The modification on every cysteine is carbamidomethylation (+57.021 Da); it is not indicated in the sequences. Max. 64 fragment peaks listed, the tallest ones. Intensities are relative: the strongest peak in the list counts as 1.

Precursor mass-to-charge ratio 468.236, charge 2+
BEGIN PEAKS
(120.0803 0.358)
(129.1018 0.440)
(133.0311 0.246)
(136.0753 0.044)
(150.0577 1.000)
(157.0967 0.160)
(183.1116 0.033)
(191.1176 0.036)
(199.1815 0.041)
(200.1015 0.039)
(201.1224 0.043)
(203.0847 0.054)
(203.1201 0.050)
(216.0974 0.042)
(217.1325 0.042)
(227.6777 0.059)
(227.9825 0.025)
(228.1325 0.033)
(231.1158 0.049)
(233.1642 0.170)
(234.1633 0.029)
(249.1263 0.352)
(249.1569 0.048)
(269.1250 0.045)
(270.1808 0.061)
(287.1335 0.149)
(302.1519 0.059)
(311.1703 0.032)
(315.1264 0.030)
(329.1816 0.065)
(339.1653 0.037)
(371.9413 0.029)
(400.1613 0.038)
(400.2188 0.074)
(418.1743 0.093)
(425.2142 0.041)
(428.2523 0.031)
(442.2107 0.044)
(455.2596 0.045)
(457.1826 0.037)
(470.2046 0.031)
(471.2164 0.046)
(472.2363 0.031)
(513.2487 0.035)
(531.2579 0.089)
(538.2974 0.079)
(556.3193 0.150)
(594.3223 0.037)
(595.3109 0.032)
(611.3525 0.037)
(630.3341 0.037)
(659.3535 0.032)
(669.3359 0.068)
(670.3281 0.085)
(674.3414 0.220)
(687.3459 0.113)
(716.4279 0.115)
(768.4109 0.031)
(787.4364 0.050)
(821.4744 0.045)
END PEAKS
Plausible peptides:
* GVLSQAMVM 98%
Modifications: none
Monoisotopic mass: 934.4616 Da
Matched intensity: 57%
Backbone bonds with an ion: 4 of 8
From protein: Aminoacyl tRNA synthase complex-interacting multifunctional protein 1 (AIMP1, Q12904)
Precursor neutral mass: 934.457 Da
Order not shown by the fragments: G1-V2, S4-M7
Peak labels: a2 129.1018, y1 150.0577, b2 157.0967, LS-18 internal 183.1116, QA internal 200.1015, LS internal 201.1224, AM internal 203.0847, SQ internal 216.0974, y2-18 231.1158, y2 249.1263, SQA-18 internal 269.1250, b3 270.1808, SQA internal 287.1335, AMV internal 302.1519, LSQ-18 internal 311.1703, LSQ internal 329.1816, LSQA internal 400.2188, SQAM internal 418.1743, VLSQ internal 428.2523, b6-18 538.2974, a7 659.3535, b7-18 669.3359, b7-17 670.3281, b7 687.3459, b8-18 768.4109

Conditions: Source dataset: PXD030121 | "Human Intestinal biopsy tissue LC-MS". Sample from Homo sapiens. Sample conditions: material: colon biopsy tissue; clinical group: severe ulcerative colitis; treatment: none (no infliximab history). The proteins underwent trypsin digestion. Instrument and fragmentation method: Orbitrap Exploris 480, HCD.